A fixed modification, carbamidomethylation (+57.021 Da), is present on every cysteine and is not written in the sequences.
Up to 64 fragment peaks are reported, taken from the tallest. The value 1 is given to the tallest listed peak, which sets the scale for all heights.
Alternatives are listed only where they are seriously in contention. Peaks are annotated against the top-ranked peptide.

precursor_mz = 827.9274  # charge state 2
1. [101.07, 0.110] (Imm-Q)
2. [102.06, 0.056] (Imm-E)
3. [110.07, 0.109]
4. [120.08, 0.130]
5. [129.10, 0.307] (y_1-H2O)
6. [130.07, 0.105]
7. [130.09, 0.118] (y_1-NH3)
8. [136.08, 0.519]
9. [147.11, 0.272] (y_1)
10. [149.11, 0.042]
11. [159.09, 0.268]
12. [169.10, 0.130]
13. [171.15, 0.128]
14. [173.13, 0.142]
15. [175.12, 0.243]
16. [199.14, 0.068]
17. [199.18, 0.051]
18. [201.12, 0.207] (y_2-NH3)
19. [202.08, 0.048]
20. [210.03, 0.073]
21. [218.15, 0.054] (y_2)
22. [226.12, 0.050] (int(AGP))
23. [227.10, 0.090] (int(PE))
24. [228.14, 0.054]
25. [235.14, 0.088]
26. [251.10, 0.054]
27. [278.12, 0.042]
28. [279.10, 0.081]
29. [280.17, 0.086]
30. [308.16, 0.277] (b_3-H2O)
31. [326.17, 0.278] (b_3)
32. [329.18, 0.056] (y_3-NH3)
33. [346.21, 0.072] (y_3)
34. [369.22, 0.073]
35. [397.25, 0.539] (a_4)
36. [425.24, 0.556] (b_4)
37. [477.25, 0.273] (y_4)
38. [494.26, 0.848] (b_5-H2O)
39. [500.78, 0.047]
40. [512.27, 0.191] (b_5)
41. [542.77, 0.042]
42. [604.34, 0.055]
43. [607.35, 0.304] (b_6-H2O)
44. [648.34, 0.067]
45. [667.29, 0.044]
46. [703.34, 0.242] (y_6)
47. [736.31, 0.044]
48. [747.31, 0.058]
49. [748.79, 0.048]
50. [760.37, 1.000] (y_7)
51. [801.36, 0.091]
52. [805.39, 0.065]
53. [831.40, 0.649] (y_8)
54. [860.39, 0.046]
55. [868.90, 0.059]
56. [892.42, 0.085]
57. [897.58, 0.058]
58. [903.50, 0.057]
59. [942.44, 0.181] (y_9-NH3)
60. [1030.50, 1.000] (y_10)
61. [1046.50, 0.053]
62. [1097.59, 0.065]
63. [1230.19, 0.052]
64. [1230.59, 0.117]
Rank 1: [-17.0265]-QTLVSIAQAGPEMQAK - 99%
Mods: cyclisation to pyroglutamate on the N-terminus
Elemental formula: C71H119N19O24S
Calculated monoisotopic mass: 1653.8396 Da
Matched intensity: 68%
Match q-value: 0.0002
Protein match: Major vault protein (Tb927.5.4460, Q57Z03)
Location: 785-800
Organism: Trypanosoma brucei
Neutral mass: 1653.840 Da
Residues the ladder does not order: Q1-L3, A7-Q8, P11-E12

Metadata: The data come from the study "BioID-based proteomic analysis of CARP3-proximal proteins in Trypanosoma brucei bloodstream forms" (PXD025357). Taxonomy: Trypanosoma brucei. Sample conditions: material: cells; time: bloodstream form. The protease here was trypsin. The instrument was Q Exactive. Fragment peaks have been charge-reduced to 1+ wherever their charge could be determined.